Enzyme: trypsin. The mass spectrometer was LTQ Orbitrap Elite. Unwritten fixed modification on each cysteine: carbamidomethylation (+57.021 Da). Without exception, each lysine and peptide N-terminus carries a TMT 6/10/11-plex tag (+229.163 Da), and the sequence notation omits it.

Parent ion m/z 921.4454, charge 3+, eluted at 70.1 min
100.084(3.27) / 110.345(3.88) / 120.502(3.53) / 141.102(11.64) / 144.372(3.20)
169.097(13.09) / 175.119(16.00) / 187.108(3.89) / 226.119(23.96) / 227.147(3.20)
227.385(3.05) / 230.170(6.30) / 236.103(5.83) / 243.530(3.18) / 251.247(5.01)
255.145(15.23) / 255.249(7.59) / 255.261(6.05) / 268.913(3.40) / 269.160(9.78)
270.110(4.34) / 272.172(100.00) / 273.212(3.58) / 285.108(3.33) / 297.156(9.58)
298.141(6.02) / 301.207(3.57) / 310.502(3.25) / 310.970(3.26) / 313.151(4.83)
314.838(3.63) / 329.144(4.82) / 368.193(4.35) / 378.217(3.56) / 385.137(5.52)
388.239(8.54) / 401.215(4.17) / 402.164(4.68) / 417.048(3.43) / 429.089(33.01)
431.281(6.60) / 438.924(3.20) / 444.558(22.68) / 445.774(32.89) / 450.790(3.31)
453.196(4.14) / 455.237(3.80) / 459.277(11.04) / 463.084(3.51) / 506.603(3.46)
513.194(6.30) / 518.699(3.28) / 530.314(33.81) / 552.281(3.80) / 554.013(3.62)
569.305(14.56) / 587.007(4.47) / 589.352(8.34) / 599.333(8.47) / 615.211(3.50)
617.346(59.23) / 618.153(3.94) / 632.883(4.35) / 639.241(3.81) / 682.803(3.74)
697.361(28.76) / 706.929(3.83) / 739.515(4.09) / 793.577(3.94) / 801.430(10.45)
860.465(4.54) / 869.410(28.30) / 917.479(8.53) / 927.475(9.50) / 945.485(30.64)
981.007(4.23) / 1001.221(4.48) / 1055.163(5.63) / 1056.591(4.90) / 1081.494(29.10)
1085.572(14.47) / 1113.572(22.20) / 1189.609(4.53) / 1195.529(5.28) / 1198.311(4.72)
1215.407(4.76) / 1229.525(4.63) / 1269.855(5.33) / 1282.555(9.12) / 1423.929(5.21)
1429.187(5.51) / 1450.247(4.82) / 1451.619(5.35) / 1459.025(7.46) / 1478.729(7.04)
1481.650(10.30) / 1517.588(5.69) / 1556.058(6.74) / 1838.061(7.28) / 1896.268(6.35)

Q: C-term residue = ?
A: Arginine, R.

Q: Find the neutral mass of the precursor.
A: A neutral mass of 2761.314 Da follows from (m/z − 1.00728) × 3.

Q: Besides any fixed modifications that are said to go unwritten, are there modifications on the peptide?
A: No reportable modification.

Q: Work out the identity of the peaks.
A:
272.172: y2
617.346: b5
530.314: b4
945.485: b9
1081.494: y10
697.361: y6
869.410: y8
226.119: int. QP
1113.572: b11
175.119: y1
255.145: y2-NH3
569.305: y5
1085.572: a11
169.097: int. PA
141.102: int. PA-CO
459.277: b3
801.430: b7
1481.650: y15
297.156: int. QPA
927.475: b9-H2O
1282.555: y12
388.239: b2
599.333: b5-H2O
589.352: a5
431.281: a3
513.194: int. PDGDQ
230.170: intact tag
298.141: int. PAE
385.137: int. PDGD
1195.529: y11
313.151: int. SGPA
329.144: int. PSSG
368.193: int. PAGAA
270.110: int. PDG
401.215: y3
552.281: y5-NH3
273.212: a1
301.207: b1

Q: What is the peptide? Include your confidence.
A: ASAASPSSGPAPAGAASNPDGDQPAEPR
P(correct): 99%
Competing matches: none

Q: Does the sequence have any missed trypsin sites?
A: No site was missed.